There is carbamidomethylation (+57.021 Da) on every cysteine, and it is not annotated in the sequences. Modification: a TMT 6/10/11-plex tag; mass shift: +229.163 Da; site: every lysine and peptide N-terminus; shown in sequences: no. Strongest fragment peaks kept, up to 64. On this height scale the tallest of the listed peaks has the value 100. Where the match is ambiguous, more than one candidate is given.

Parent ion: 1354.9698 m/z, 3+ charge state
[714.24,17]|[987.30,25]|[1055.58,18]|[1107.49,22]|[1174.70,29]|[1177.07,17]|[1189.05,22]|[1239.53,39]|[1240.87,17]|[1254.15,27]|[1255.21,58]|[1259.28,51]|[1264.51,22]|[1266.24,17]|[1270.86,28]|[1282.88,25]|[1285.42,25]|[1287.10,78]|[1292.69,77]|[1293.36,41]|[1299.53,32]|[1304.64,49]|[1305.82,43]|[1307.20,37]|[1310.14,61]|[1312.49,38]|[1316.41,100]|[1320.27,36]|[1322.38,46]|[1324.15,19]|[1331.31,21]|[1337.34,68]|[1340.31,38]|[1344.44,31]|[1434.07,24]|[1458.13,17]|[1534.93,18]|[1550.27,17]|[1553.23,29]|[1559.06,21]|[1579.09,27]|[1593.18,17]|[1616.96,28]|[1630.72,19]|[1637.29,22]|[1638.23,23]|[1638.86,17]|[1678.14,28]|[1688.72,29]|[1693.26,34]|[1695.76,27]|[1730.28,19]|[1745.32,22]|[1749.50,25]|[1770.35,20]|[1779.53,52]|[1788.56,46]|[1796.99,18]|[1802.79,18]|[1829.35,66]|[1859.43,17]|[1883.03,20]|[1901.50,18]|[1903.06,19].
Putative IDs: no peptide assigned

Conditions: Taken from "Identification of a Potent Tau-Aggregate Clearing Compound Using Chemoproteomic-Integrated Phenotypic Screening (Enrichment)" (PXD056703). The sample is from Homo sapiens. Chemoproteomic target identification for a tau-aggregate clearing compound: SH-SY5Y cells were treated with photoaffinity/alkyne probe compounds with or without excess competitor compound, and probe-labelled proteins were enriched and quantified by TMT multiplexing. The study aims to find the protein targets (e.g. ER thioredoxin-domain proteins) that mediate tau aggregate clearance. Sample details: strain: SH-SY5Y; material: cell lysate; extract: streptavidin enrichment of probe-labelled proteins. Peptides were generated by digestion with trypsin. These are CID spectra acquired on Orbitrap Fusion Lumos. Fragment masses are of low resolution, good to about 0.5 m/z.